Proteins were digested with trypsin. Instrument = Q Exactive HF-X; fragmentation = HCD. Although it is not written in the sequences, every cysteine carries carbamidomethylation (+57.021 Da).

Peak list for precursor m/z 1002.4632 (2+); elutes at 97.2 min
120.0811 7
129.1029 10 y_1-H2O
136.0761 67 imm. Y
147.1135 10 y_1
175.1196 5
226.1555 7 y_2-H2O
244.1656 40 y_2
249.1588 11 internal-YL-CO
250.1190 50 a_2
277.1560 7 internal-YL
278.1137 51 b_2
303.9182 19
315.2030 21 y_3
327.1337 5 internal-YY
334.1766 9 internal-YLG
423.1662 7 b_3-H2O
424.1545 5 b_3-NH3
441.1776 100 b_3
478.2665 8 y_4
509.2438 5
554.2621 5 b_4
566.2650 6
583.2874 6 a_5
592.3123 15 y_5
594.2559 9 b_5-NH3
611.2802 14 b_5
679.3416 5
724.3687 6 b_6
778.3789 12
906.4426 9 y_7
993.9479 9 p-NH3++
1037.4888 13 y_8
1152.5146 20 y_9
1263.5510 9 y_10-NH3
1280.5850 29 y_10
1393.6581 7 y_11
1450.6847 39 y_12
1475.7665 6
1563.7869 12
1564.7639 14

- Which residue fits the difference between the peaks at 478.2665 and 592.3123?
  gap=114.0458; residue=asparagine (N); residue mass=114.0429

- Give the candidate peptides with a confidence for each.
  NYYLGIQDMQWNYAPK [90%]